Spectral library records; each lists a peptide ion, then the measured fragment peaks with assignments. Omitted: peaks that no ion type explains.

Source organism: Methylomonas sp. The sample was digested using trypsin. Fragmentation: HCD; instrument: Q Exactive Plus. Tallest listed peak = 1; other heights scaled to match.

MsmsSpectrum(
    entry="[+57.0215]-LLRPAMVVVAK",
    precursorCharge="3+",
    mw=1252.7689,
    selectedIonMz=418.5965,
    moz=[937.5656,909.5726,739.4357,711.4290,608.3889,580.3917,542.3398,515.3548,485.7990,440.2983,416.2868,317.2182,256.2021,218.1499,201.1233,200.1390,199.1439,171.1492,147.1128,143.1180,130.0864,129.1024,104.0533],
    RelativeIntensity=[0.067,0.077,0.171,0.068,0.126,0.088,0.085,0.075,0.047,0.052,0.158,0.186,0.078,0.521,0.086,0.089,0.125,0.087,0.421,1.000,0.272,0.432,0.164],
    ion=["b8","a8","b6","a6","b5","a5","y10²⁺","y5","y9²⁺","b3","y4","y3","a2","y2","y2-NH3","y2-H2O","int(VV)","int(VV-CO)","y1","a1","y1-NH3","y1-H2O","imm. M"]
)
Estimated confidence: 85%